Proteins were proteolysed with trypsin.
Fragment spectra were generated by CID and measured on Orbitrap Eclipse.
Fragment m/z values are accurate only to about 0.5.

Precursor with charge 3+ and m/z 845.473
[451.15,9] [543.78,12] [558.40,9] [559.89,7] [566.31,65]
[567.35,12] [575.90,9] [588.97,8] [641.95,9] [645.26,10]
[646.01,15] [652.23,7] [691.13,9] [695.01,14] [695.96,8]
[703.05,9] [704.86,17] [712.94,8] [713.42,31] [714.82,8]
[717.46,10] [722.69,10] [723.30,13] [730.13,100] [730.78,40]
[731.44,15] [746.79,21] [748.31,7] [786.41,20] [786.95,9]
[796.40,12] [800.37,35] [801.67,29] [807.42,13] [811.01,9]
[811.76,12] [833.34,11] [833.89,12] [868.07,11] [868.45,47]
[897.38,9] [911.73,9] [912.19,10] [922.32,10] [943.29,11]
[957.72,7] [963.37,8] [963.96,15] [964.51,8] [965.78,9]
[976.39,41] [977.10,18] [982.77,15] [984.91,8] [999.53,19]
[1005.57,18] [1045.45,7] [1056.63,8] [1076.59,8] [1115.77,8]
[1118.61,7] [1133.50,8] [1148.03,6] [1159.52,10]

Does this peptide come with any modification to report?
Modified: yes (a TMTpro tag on the N-terminus and a TMTpro tag on K18).

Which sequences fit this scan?
[+304.2071]-AGLSIGQDIEVALYSFDK[+304.2071] (confidence 99%)

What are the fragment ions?
- 451.15: y1
- 566.31: y2
- 567.35: y2 isotope
- 713.42: y3
- 730.13: b12²⁺
- 786.41: b13²⁺
- 800.37: y4
- 868.45: b14²⁺
- 911.73: b15²⁺
- 963.37: y5
- 976.39: b16-H2O²⁺
- 1076.59: y6
- 1159.52: b9

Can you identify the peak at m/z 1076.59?
The annotation at m/z 1076.59 is y6, which stands for the last 6 residues (LYSFDK), charge 1+.

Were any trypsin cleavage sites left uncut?
No.

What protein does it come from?
Vesicle-fusing ATPase (Nsf, P46460), residues 70 to 87.

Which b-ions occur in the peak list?
b9, b12, b13, b14 and b15.